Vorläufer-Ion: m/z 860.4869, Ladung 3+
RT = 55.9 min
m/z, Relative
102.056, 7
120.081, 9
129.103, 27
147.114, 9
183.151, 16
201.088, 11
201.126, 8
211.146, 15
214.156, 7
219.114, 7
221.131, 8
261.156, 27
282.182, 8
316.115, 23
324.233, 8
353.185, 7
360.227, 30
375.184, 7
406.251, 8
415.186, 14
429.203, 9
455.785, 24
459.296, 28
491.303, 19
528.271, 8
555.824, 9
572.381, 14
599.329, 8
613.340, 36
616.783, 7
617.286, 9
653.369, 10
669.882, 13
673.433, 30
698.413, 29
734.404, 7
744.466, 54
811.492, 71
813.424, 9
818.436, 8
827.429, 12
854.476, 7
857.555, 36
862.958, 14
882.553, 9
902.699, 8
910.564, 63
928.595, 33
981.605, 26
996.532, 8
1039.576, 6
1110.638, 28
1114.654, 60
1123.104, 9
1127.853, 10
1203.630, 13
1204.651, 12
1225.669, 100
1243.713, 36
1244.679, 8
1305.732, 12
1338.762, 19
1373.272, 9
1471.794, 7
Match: unknown

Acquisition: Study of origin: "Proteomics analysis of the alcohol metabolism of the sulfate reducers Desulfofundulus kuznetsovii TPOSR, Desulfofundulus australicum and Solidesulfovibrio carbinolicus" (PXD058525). Sample conditions: material: cells; genotype: wild type; treatment: electron donor: methanol; dose: 20 mM; medium: sulfate basal medium with cobalt and vitamin B12; time: mid-exponential phase. Protease: trypsin. Peptides were fragmented with HCD and the spectra were recorded on Orbitrap Exploris 480.